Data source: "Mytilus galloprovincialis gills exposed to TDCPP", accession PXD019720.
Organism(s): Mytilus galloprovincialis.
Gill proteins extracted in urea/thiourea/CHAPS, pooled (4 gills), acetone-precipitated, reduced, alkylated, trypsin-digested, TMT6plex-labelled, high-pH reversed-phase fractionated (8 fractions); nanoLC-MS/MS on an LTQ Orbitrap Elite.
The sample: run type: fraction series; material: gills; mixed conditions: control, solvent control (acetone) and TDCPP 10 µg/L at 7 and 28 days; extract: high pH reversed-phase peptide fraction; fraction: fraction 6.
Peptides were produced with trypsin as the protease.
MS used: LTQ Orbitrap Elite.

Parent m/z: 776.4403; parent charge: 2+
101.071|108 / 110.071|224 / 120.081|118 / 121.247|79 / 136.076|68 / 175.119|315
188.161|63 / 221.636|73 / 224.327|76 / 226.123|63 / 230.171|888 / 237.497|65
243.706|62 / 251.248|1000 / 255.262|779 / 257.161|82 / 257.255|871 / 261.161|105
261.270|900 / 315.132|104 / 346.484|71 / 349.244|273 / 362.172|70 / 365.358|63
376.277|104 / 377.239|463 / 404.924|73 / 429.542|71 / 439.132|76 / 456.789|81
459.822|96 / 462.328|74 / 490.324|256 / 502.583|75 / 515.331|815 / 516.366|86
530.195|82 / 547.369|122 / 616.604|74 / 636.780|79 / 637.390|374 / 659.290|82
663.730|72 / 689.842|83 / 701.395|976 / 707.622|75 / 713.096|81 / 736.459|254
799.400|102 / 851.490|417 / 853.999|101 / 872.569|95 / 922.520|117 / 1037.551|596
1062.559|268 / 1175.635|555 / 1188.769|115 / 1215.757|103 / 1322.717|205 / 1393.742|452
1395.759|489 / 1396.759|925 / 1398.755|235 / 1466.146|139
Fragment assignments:
y1	175.119
y4	515.331
y6	701.395
y9	1062.559
y10	1175.635
b1	377.239
b2	490.324
b3	637.390
b4	736.459
b5	851.490
b6	922.520
b7	1037.551
y2-NH3	257.161
y7-NH3	799.400
a1	349.244
a2	462.328
int. ADQ	315.132
int. FVD	362.172
Q immonium	101.071
F immonium	120.081
cleaved tag	230.171
Suggested sequence: (tmt)-FIFVDADQIVR, near certain
PTMs: a TMT 6/10/11-plex tag on the N-terminus; Monoisotopic mass: 1550.8660 Da; Precursor mass error: +0.1 ppm; Share of listed intensity explained: 45%; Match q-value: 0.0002; Source protein: UDP-glucose:glycoprotein glucosyltransferase (MGAL_10B055210, A0A8B6CDP2); Protein positions: 1323-1333; Measured neutral mass: 1550.866 Da; Residues whose order the peaks leave open: Q8-V10